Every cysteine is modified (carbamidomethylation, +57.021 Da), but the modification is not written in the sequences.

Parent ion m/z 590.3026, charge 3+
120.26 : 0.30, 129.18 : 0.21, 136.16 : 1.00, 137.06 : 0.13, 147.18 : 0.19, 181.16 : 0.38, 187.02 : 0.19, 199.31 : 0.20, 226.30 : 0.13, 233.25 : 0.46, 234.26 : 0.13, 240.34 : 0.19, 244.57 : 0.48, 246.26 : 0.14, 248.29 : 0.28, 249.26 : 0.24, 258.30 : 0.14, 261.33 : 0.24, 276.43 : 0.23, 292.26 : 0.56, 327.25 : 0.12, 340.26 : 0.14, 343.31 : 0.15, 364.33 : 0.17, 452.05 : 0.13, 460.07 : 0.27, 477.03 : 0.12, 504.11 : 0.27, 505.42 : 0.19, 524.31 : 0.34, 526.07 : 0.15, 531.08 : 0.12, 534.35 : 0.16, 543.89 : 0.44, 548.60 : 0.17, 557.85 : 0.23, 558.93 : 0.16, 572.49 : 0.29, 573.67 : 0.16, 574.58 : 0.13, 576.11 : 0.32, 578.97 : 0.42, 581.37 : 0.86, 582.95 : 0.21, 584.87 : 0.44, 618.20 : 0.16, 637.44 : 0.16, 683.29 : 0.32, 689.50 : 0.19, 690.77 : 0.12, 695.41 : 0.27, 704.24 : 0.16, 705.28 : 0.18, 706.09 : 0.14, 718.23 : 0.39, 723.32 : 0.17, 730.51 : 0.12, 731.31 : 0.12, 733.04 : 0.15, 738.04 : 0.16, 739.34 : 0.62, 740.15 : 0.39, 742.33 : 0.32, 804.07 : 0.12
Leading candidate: YQLSIHK[Carbamyl]NPNASEPK
Estimated probability: 90%
Elemental formula: C77H121N23O25
Calculated monoisotopic mass: 1767.8904 Da
Error: -2.5 ppm
Bonds covered: 6 of 14
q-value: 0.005
Protein match: Sodium/potassium-transporting ATPase subunit alpha-1 (Atp1a1, Q8VDN2)
Order taken from the database: Y1-Q2, S4-I5, H6-N10, S12-P14
Fragment matches:
147.18  y1
460.07  y4
531.08  y5
582.95  y10^2
683.29  y12^2
739.34  y13^2
292.26  b2
343.31  y9^3 or b8^3
742.33  y7 or b6
136.16  immonium Y

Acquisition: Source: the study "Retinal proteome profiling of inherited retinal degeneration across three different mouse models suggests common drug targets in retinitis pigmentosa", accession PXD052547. Taxonomy: Mus musculus. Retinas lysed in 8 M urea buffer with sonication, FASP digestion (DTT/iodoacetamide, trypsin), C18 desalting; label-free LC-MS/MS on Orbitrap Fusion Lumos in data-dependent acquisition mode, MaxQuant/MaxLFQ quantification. The proteins were cleaved with trypsin. MS/MS on Orbitrap Fusion Lumos, fragmentation by HCD. Fragment masses are of low resolution, good to about 0.5 m/z.